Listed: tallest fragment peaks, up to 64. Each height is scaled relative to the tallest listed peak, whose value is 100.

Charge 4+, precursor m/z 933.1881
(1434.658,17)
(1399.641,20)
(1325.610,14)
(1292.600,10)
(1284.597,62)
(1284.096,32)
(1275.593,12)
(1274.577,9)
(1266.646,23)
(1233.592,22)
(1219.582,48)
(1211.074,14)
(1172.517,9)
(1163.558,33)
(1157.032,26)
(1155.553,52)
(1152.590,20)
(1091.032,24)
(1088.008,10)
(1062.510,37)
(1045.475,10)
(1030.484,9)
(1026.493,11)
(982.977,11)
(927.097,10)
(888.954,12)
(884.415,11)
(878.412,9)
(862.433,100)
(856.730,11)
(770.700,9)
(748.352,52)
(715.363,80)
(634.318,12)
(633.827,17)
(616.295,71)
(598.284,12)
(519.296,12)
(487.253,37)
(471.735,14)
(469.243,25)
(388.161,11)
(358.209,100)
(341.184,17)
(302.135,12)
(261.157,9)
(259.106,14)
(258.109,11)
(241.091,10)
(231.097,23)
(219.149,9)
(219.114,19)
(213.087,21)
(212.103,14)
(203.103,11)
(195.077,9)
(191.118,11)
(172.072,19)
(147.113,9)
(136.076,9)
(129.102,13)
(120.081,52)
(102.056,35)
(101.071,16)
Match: NGSFWRPPPLNPYLHGMSEEQETEAFVEEPNK
Estimated confidence: very high
Mods: none; Chemical formula: C167H241N43O53S; Share of listed intensity explained: 89%; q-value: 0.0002; Taxon: Gallus gallus; Precursor neutral mass: 3728.723 Da
Peak identities: y1 (147.113) | y2 (261.157) | y3 (358.209) | y4 (487.253) | y5 (616.295) | y6 (715.363) | y7 (862.433) | y9 (1062.510) | y10 (1163.558) | y11 (1292.600) | b2 (172.072) | b3 (259.106) | b6 (748.352) | b8 2+ (471.735) | b10 (1152.590) | b11 (1266.646) | b11 2+ (633.827) | b15 2+ (888.954) | b17 2+ (982.977) | b18 2+ (1026.493) | b19 2+ (1091.032) | b20 2+ (1155.553) | b20 3+ (770.700) | b21 2+ (1219.582) | b22 2+ (1284.096) | b25 2+ (1434.658) | y1-H2O (129.102) | y3-NH3 (341.184) | y4-H2O (469.243) | y5-H2O (598.284) | y9-NH3 (1045.475) | y11-H2O (1274.577) | y11-NH3 (1275.593) | b3-H2O (241.091) | b4-H2O (388.161) | b21-NH3 2+ (1211.074) | b23-H2O 2+ (1325.610) | int AF-CO (191.118) | int ET-CO (203.103) | int NP (212.103) | int ET-H2O (213.087) | int AF (219.114) | int ET (231.097) | int EQ (258.109) | int TEA (302.135) | int PPPLN (519.296) | imm(Q) (101.071) | imm(E) (102.056) | imm(F) (120.081) | imm(Y) (136.076) | b22 2+ 13C (1284.597)

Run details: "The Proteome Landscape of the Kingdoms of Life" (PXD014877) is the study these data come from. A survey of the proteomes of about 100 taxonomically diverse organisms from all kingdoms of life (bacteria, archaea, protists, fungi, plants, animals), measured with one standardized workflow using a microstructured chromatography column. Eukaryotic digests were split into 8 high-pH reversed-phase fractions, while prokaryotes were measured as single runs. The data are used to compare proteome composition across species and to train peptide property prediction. Sample details: organism: Gallus gallus; fraction: high-pH fraction 7. Protein cleavage by trypsin. Setup: Q Exactive, HCD.